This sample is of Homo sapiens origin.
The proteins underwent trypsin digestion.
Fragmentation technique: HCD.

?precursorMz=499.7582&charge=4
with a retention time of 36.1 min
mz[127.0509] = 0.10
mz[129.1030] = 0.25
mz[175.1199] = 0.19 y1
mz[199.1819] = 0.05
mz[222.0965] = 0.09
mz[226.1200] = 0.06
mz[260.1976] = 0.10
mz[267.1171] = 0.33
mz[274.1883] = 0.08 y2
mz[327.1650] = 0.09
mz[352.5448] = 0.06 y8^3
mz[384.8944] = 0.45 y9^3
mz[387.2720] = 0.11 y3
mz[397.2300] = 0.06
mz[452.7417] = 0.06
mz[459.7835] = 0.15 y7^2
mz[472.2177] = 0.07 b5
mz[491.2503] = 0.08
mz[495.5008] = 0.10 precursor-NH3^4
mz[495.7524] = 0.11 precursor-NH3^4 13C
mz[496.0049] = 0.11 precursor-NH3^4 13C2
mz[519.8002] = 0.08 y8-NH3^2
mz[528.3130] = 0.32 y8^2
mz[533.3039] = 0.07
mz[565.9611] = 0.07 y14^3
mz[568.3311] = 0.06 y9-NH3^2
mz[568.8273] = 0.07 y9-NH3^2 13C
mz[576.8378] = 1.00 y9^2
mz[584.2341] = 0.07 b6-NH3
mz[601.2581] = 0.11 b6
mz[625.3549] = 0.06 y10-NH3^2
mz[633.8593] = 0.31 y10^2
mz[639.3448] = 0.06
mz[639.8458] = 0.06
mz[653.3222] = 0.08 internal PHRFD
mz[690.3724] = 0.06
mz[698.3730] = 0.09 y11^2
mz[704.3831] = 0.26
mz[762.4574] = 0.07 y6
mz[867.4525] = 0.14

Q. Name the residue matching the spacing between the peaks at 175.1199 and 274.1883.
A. Between the peaks lies a gap of 99.0684, matching valine (V), for which the residue mass is 99.0684.

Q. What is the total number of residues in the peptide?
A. 17 residues.

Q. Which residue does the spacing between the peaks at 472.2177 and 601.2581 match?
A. A gap of 129.0404 fits glutamate (E), residue mass 129.0426.

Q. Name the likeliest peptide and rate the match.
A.
#1 GDKGNEENPHRFDLLVR (confident)

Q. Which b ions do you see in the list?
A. b5 and b6.

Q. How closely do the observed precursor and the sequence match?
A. A theoretical m/z of 499.7553 puts the error at +5.7 ppm.